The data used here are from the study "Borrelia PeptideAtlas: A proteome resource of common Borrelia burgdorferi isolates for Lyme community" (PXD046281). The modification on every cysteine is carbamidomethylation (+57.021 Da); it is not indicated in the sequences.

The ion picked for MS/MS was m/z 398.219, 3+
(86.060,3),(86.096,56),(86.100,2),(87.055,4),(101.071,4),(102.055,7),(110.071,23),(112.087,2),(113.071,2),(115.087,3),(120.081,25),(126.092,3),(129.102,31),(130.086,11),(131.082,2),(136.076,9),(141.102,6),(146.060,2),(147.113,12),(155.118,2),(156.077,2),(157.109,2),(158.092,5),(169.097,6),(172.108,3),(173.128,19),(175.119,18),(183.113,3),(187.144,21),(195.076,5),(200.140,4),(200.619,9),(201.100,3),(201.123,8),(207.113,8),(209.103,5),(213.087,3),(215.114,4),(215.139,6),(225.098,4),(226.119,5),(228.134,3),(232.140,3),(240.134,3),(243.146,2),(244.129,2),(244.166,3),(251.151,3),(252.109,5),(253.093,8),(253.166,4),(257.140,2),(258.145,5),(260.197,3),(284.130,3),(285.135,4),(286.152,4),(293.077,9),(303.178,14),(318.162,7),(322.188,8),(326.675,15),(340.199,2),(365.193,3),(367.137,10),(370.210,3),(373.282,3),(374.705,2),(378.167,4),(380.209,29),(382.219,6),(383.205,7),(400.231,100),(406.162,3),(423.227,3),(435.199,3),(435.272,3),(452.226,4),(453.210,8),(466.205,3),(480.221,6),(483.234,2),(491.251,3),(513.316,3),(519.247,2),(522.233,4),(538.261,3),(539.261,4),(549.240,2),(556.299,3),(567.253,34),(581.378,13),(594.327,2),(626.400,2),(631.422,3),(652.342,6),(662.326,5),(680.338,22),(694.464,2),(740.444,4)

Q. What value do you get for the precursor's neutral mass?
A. The expression (m/z − 1.00728) × 3 evaluates to 1191.635 Da.

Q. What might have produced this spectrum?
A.
- [+42.0106]-DVKKLNDYR	90%

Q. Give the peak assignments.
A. imm. L/I = 86.096; imm. N = 87.055; imm. R-17 = 112.087; imm. Y = 136.076; y1-18 = 157.109; y1-17 = 158.092; y1 = 175.119; y4^2 = 284.130; y3-18 = 435.199; y3 = 453.210; y4-18 = 549.240; y4 = 567.253; y5-18 = 662.326; y5 = 680.338

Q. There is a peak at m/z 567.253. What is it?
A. m/z 567.253 corresponds to y4, i.e. the last 4 residues (NDYR), charge 1+.

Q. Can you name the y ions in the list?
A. y1, y3, y4 and y5.